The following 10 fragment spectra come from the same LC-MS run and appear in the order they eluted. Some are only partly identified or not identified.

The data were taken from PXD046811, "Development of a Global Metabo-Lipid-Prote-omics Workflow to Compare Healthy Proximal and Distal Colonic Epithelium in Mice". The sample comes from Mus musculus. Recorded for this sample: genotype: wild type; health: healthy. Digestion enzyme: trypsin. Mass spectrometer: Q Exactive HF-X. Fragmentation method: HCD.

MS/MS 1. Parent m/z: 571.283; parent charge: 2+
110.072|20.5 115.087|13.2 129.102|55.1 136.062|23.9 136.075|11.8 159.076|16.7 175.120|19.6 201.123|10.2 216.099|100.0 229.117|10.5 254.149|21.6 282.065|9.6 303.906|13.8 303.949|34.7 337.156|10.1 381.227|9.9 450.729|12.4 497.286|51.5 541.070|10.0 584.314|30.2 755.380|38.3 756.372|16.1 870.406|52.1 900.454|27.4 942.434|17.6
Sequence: GTLDGNSPPQR (0.99)
Molecular formula: C46H76N16O18; Share of listed intensity explained: 36%; Cleavages seen: 6 of 10; Source protein: Hephaestin (Heph, Q9Z0Z4); Position in protein: 209-219; Order not fixed by the main ion series: G1-T2, G5-N6, P8-Q10
Peak identities: 159.08 = b2, 175.12 = y1, 254.15 = b3-18, 497.29 = y4, 584.31 = y5, 755.38 = y7, 870.41 = y8

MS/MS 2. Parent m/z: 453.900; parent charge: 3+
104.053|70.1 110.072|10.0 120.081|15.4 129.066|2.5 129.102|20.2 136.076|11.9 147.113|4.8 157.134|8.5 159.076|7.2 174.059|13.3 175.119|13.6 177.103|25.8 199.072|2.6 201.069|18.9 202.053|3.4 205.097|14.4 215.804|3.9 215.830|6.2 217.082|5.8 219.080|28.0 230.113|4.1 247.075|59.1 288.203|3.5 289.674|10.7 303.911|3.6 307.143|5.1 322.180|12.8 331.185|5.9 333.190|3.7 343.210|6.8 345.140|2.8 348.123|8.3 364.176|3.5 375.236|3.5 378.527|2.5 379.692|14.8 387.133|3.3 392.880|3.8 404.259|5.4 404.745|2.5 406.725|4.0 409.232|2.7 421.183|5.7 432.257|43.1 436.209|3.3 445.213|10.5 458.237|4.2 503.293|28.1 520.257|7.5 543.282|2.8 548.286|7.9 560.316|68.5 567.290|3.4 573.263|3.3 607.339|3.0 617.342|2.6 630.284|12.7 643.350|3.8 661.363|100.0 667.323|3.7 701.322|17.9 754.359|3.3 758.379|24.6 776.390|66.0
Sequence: RKTGYSFVNC[+57.0215]K (0.90)
Molecular formula: C59H94N18O17S; Share of listed intensity explained: 9%; Cleavages seen: 6 of 10; Source protein: Elongation factor Ts, mitochondrial (Tsfm, Q9CZR8); Position in protein: 54-64; Order not fixed by the main ion series: R1-Y5
Peak identities: 120.08 = immonium F, 129.10 = y1-18, 136.08 = immonium Y, 147.11 = y1, 307.14 = y2, 421.18 = y3, 520.26 = y4, 667.32 = y5, 754.36 = y6

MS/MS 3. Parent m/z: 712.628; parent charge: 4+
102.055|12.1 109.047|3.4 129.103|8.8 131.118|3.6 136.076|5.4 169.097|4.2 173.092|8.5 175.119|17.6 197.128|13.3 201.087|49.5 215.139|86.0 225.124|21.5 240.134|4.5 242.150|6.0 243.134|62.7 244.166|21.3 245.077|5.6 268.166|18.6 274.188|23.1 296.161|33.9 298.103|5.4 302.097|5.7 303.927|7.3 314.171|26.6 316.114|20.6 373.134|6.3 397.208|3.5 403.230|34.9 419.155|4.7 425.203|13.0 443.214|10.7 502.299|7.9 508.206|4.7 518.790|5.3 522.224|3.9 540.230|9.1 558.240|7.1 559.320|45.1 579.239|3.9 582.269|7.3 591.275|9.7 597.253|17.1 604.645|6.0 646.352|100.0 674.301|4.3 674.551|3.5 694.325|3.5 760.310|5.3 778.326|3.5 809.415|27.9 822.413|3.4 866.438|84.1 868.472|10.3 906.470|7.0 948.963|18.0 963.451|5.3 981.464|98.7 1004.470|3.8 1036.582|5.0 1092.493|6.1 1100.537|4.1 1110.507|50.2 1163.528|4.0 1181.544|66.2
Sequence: KETAKPAAAPAPAASAAPEPLKDSAFDPK (0.50)
Peak identities: 102.06 = immonium E, 129.10 = y1-18, 240.13 = b2-18, 244.17 = y2, 518.79 = b11^2, 604.65 = y18^3, 822.41 = y16^2, 868.47 = b9, 906.47 = y18^2, 1036.58 = b11
Another precursor seems to contribute: ELAEDGYSGVEVR (2+, m/z 712.34): 175.12 = y1, 243.13 = b2, 274.19 = y2, 314.17 = b3, 403.23 = y3, 443.21 = b4, 502.30 = y4, 558.24 = b5, 559.32 = y5, 646.35 = y6, 778.33 = b7, 809.42 = y7, 866.44 = y8, 981.46 = y9, 1110.51 = y10, 1181.54 = y11

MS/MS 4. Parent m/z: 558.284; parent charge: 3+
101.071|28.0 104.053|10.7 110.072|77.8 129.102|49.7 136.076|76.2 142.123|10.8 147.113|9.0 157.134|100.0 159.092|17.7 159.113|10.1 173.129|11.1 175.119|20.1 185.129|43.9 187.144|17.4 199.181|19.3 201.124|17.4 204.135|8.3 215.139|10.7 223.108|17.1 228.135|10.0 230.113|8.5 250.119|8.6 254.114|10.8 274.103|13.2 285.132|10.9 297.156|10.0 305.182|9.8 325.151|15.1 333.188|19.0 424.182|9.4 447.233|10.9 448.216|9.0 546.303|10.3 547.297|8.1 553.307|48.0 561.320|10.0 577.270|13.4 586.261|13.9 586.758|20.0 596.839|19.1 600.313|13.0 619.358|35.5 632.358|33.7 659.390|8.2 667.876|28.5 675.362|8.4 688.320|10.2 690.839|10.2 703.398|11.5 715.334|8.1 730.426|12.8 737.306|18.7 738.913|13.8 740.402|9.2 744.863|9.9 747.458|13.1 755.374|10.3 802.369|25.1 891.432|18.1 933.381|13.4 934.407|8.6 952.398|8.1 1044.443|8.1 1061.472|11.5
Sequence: AILSVQQMSDGTHTGK (0.99)
Molecular formula: C69H117N21O25S; Share of listed intensity explained: 39%; Cleavages seen: 9 of 15; Source protein: Collagen alpha-4(VI) chain (Col6a4, A2AX52); Position in protein: 1096-1111; Order not fixed by the main ion series: A1-I2, S4-Q6, Q7-M8, G11-H13
Peak identities: 101.07 = immonium Q, 104.05 = immonium M, 110.07 = immonium H, 129.10 = y1-18, 147.11 = y1, 157.13 = a2, 185.13 = b2, 204.14 = y2, 274.10 = DGT internal, 305.18 = y3, 586.26 = y11-18^2, 586.76 = y11-17^2, 600.31 = y6, 688.32 = y13^2, 715.33 = y7, 744.86 = y14^2, 802.37 = y8, 1044.44 = y10-17, 1061.47 = y10

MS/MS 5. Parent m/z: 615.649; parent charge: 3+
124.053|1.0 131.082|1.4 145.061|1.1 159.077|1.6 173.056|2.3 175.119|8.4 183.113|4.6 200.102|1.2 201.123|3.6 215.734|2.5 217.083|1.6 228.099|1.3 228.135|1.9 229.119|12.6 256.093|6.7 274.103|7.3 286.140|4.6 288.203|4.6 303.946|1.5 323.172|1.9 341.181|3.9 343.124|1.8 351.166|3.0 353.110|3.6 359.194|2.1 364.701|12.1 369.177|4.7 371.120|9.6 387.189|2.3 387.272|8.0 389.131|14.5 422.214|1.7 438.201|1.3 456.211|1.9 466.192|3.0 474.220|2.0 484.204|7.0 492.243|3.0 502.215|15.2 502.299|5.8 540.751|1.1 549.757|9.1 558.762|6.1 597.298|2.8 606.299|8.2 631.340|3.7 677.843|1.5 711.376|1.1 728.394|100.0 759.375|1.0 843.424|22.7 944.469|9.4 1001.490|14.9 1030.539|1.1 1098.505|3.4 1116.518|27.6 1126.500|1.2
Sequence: KESQLQEADSQVDLVR (0.90)
Molecular formula: C76H129N23O30; Share of listed intensity explained: 28%; Cleavages seen: 5 of 15; Source protein: Rho GTPase-activating protein 26 (Arhgap26, Q6ZQ82); Position in protein: 156-171; Order not fixed by the main ion series: K1-E7, A8-S10, Q11-V12, L14-V15
Peak identities: 175.12 = y1, 256.09 = ADS-18 internal, 274.10 = ADS internal, 387.27 = y3, 422.21 = b7^2, 456.21 = b4-17, 502.30 = y4, 549.76 = b10-18^2, 558.76 = b10^2, 843.42 = b7, 1098.51 = b10-18, 1116.52 = b10

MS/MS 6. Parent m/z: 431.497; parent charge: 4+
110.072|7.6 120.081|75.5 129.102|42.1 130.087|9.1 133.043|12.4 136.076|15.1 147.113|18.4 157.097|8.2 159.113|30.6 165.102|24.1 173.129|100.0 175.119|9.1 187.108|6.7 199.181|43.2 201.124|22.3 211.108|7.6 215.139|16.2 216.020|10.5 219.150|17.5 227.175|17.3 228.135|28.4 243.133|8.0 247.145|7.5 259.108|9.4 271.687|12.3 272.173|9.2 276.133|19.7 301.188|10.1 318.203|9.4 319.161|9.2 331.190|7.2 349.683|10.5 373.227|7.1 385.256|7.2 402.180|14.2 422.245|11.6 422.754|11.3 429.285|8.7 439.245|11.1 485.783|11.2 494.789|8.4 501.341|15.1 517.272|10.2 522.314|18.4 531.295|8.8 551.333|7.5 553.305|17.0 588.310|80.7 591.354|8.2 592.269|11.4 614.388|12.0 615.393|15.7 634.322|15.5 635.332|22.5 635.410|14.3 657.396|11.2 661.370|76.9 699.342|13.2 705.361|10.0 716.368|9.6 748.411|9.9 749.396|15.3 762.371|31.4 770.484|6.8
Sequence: IEGELKGPELDLKGPK (0.90)
Molecular formula: C77H131N19O25; Share of listed intensity explained: 13%; Cleavages seen: 8 of 15; Source protein: AHNAK nucleoprotein (Ahnak, E9Q616); Position in protein: 2321-2336; Order not fixed by the main ion series: I1-E2, G3-L5, K6-E9, G14-P15
Peak identities: 129.10 = y1-18, 130.09 = y1-17, 147.11 = y1, 215.14 = a2, 243.13 = b2, 271.69 = y5^2, 301.19 = y3, 429.29 = y4, 591.35 = y11^2, 657.40 = y6, 770.48 = y7

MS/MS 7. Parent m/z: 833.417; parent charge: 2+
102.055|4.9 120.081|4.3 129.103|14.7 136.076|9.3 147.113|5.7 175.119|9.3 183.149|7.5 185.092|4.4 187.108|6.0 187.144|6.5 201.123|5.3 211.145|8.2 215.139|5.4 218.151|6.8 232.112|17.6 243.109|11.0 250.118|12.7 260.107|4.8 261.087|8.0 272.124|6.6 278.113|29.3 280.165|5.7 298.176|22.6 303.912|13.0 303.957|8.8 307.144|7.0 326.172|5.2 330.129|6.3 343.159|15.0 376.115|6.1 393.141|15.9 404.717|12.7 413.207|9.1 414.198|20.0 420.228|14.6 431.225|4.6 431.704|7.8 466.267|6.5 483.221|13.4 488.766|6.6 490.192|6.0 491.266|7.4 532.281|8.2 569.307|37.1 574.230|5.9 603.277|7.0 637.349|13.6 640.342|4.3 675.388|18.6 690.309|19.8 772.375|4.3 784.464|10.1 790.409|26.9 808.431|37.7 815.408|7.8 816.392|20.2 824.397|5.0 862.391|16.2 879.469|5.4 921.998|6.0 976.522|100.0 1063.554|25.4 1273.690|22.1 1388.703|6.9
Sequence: NYDPLSPAPAAPPAER (0.99)
Molecular formula: C74H112N20O24; Share of listed intensity explained: 58%; Cleavages seen: 10 of 15; Source protein: Protein mono-ADP-ribosyltransferase PARP4 (Parp4, E9PYK3); Position in protein: 91-106; Order not fixed by the main ion series: N1-Y2, P9-A10, P12-E15
Peak identities: 102.06 = immonium E, 136.08 = immonium Y, 175.12 = y1, 183.15 = PL-28 internal, 185.09 = SP internal, 201.12 = LS internal, 211.15 = PL internal, 250.12 = a2, 260.11 = b2-18, 261.09 = b2-17, 278.11 = b2, 280.17 = PLS-18 internal, 298.18 = PLS internal, 326.17 = DPL internal, 376.12 = b3-17, 393.14 = b3, 404.72 = y8^2, 466.27 = PLSPA internal, 488.77 = y10^2, 490.19 = b4, 532.28 = y11^2, 569.31 = y5, 603.28 = b5, 637.35 = y13^2, 640.34 = y6, 690.31 = b6, 808.43 = y8, 879.47 = y9, 976.52 = y10, 1063.55 = y11, 1273.69 = y13

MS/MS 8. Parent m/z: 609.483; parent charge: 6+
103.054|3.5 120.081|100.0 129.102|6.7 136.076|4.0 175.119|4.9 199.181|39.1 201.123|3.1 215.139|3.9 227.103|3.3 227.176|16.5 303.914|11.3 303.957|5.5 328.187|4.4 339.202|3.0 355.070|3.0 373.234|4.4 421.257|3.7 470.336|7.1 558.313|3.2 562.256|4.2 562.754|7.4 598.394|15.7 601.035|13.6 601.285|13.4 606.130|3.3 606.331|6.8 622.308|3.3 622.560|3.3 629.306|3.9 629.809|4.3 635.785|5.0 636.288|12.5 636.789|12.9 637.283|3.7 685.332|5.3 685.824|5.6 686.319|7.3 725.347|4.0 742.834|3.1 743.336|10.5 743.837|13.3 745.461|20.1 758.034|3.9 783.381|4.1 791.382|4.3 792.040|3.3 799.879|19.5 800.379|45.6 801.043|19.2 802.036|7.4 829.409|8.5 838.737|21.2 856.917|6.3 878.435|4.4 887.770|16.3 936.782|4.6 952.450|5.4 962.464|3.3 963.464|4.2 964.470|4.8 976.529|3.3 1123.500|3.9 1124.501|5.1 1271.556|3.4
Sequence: YRPSFVSDKRPQTVEGDHGDEIFFVFGAPLLK (0.90)
Molecular formula: C169H251N43O48; Share of listed intensity explained: 38%; Cleavages seen: 9 of 31; Source protein: Carboxylesterase 1C (Ces1c, P23953); Position in protein: 438-469; Order not fixed by the main ion series: Y1-D8, K9-D20, G27-A28, P29-K32
Peak identities: 120.08 = immonium F, 129.10 = y1-18, 136.08 = immonium Y, 339.20 = GAPL internal, 373.23 = y7^2, 470.34 = y4, 598.39 = y6, 745.46 = y7, 758.03 = b20^3, 801.04 = b21^3, 838.74 = b22^3, 887.77 = b23^3, 936.78 = b24^3, 952.45 = b8

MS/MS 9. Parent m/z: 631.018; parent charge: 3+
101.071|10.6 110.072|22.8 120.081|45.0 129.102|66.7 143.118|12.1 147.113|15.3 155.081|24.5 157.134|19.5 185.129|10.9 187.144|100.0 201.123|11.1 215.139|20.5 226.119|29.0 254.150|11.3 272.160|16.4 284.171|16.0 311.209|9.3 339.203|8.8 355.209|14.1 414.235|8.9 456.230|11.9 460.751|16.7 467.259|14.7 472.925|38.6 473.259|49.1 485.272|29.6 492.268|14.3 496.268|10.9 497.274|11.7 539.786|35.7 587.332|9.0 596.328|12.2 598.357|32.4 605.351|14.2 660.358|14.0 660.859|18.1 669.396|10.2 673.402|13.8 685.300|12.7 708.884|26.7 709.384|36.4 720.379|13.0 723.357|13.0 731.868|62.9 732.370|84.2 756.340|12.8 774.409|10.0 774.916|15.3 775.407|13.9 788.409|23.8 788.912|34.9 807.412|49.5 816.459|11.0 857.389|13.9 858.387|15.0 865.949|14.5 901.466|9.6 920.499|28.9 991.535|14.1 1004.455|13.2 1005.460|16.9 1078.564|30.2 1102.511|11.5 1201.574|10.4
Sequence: MKEEIIEVFVQELRK (0.60)
Peak identities: 101.07 = immonium Q, 120.08 = immonium F, 129.10 = y1-18, 147.11 = y1, 587.33 = y14^3, 673.40 = y5, 816.46 = y13^2
Another precursor seems to contribute: TLGISPFHEFADVVFTANDSGHR (4+, m/z 630.06): 215.14 = b2, 272.16 = b3, 456.23 = y4, 685.30 = y6, 756.34 = y7, 857.39 = y8, 1004.46 = y9

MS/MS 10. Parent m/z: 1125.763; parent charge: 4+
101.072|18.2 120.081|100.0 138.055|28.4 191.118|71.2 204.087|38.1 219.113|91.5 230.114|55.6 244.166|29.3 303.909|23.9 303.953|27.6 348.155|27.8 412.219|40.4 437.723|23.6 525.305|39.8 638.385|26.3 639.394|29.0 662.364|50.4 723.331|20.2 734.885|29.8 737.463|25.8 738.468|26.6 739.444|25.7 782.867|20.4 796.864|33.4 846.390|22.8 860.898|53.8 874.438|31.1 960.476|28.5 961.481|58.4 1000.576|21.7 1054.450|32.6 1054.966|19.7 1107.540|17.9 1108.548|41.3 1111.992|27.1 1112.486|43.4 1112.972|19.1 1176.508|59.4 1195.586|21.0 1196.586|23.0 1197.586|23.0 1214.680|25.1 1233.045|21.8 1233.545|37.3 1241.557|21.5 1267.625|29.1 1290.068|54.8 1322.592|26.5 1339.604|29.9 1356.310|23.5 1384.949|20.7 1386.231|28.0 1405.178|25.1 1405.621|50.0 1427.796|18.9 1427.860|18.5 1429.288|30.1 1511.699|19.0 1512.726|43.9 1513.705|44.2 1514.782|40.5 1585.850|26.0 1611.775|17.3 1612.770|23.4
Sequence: FAESTEISELSHNFVMVNLEDEEEPRDEDFSPDGGYIPR (0.90)
Molecular formula: C195H287N49O72S; Share of listed intensity explained: 47%; Cleavages seen: 18 of 38; Source protein: Thioredoxin domain-containing protein 12 (Txndc12, Q9CQU0); Position in protein: 74-112; Order not fixed by the main ion series: F1-A2, S4-I7, S8-L10, S11-N13, P25-D29, P32-D33, G34-R39
Peak identities: 120.08 = immonium F, 191.12 = a2, 219.11 = b2, 348.16 = b3, 437.72 = y8^2, 662.36 = y6, 723.33 = b13^2, 796.86 = b14^2, 846.39 = b15^2, 860.90 = y15^2, 874.44 = y8, 961.48 = y9, 1054.45 = y18^2, 1107.54 = b10, 1108.55 = y10, 1111.99 = y19^2, 1112.49 = y19^2 13C, 1176.51 = y20^2, 1233.05 = y21^2, 1233.55 = y21^2 13C, 1241.56 = y32^3, 1290.07 = y22^2, 1339.60 = y23^2, 1384.95 = y36^3